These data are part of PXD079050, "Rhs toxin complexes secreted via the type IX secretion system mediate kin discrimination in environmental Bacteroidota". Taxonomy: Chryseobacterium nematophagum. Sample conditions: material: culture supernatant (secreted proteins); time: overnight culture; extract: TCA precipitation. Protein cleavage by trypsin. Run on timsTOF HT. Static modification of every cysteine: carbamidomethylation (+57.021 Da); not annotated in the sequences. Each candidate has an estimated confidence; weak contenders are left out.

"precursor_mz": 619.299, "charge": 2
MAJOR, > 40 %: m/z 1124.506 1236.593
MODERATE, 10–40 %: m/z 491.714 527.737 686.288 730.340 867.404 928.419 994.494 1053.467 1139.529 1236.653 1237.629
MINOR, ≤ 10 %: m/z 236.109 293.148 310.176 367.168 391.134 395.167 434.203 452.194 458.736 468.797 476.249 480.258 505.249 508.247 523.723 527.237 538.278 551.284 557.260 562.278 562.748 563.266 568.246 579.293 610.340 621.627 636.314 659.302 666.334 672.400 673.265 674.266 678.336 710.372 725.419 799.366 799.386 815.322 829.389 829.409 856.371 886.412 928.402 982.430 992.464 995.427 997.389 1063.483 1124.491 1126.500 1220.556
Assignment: IAADHAGYEYK (confidence 99%)
Modifications: none | Theoretical neutral mass: 1236.5775 Da | Cleavages seen: 9 of 10 | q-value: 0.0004 | Protein match: Ribose 5-phosphate isomerase B (rpiB, A0A3M7LGT3) | Location: 7-17 | Precursor neutral mass: 1236.583 Da | Cleavage: one end was not made by the enzyme
Peaks accounted for: 310.176 y2+ | 659.302 y5+ | 730.340 y6+ | 867.404 y7+ | 434.203 y7++ | 982.430 y8+ | 491.714 y8++ | 1053.467 y9+ | 527.237 y9++ | 1124.506 y10+ | 562.748 y10++ | 508.247 b5+ | 579.293 b6+ | 636.314 b7+ | 799.366 b8+ | 928.419 b9+ | 293.148 y2-NH3+ | 480.258 a5+ | 395.167 int. AADH | 527.737 y9++ 13C